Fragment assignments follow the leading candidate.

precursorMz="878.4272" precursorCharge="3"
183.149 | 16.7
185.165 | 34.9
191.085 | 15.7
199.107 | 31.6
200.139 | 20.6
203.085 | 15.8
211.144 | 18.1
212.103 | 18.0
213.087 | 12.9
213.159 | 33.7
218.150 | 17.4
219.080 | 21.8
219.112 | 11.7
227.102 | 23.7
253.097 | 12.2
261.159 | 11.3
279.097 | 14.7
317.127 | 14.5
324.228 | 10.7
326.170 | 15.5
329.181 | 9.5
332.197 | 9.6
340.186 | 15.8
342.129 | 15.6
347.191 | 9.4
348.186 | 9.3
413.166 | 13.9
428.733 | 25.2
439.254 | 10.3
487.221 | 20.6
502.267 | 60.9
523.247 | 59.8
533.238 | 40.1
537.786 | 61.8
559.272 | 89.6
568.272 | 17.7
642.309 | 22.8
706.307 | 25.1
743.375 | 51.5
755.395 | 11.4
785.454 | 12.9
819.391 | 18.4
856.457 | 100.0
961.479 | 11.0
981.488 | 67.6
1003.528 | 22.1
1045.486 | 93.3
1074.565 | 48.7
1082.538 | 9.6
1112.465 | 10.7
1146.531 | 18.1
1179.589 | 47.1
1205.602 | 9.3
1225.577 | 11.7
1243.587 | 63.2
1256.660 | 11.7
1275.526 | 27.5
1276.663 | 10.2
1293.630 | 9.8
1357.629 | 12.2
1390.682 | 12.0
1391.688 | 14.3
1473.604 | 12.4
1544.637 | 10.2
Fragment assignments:
183.149: internal PI-28
191.085: a2
199.107: internal PT
200.139: y2-18
203.085: internal MA
211.144: internal PI
212.103: internal NP
213.087: internal DP
218.150: y2
219.080: b2
219.112: internal FA
227.102: internal PE
261.159: internal IF
317.127: internal MAN
324.228: internal PII
326.170: internal DPI
329.181: y3-18
332.197: internal IFA
340.186: internal PEI
342.129: internal PDE
347.191: y3
413.166: internal PDEA
428.733: b8^2
439.254: internal DPII
487.221: internal PEIM(ox)
502.267: b9^2
523.247: y9^2
533.238: b5
537.786: b10^2
559.272: y5
642.309: y6-64
706.307: y6
743.375: b7
755.395: y7-64
819.391: y7
856.457: b8
981.488: y9-64
1003.528: b9
1045.486: y9
1074.565: b10
1082.538: y10-64
1146.531: y10
1179.589: y11-64
1205.602: b11
1225.577: y11-18
1243.587: y11
1293.630: y12-64
1357.629: y12
1390.682: b13
1391.688: b13 isotope
Match: SMAKDPIIFAMANPTPEIM(ox)PDEAK
Conf.: 99%
Other candidates: none found
Mods: oxidation on M19
Formula: C115H185N27O37S3
Theoretical neutral mass: 2632.2587 Da
Error: +0.4 ppm
Intensity explained: 86%
From protein: Malic protein NAD-binding protein (Cthe_0344, A3DCA3)
Position in protein: 273-296
Organism: Acetivibrio thermocellus
Order not fixed by the main ion series: S1-M2, A3-D5, P6-I7, P16-E17, P20-D21, A23-K24

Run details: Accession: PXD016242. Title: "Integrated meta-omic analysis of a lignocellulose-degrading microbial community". Experimental condition: organism: SEM1b microbial consortium (Ruminiclostridium thermocellum, Coprothermobacter proteolyticus, Methanothermobacter thermautotrophicus and others); material: cells from culture; medium: spruce cellulose medium; time: 13 h. The proteins underwent trypsin digestion. Instrument and fragmentation method: Q Exactive, HCD.